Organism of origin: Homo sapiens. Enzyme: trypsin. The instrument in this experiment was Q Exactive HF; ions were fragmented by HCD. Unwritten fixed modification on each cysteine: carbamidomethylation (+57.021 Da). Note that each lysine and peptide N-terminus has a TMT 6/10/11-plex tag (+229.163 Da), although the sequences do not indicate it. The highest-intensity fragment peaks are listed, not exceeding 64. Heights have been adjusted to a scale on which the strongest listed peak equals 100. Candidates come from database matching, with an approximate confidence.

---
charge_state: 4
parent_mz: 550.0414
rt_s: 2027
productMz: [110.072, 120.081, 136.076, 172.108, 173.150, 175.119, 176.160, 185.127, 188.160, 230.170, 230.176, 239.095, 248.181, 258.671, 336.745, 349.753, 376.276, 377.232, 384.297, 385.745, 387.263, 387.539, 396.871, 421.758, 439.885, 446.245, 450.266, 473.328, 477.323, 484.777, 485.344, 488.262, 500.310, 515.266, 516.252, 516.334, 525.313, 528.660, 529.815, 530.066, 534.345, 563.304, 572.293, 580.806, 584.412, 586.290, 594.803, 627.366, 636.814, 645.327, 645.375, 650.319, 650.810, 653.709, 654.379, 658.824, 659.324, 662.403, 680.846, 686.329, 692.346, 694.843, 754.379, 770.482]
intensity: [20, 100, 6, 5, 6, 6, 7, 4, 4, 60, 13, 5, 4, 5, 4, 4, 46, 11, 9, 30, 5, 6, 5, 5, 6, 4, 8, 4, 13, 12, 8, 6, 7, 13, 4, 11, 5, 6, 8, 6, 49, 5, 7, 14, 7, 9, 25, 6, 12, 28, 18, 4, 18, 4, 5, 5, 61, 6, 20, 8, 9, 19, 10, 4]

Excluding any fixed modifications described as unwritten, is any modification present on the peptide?
Nope.

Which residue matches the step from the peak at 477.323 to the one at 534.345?
The distance between the peaks is 57.022, which fits the residue mass of glycine (G), 57.021.

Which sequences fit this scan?
RRLDECEEAFQGTK
P(correct): 99%

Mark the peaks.
120.081 (F immonium); 230.170 (whole tag); 258.671 (y(3)-H2O^2+); 376.276 (y(1)); 377.232 (b(4)-NH3^2+); 385.745 (b(4)^2+); 396.871 (b(7)^3+); 439.885 (b(8)^3+); 450.266 (b(5)^2+); 477.323 (y(2)); 516.334 (y(3)-H2O); 534.345 (y(3)); 586.290 (b(7)-NH3^2+); 594.803 (b(7)^2+); 645.375 (y(4)-NH3); 650.319 (b(8)-H2O^2+); 650.810 (b(8)-NH3^2+); 659.324 (b(8)^2+); 662.403 (y(4)); 686.329 (b(9)-NH3^2+); 694.843 (b(9)^2+); 770.482 (b(4))

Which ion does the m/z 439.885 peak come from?
m/z 439.885 represents b(8)^3+, namely the first 8 residues (RRLDECEE), charge 3+.

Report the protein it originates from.
Proteasome activator complex subunit 3 (PSME3, P61289), residues 87 to 100.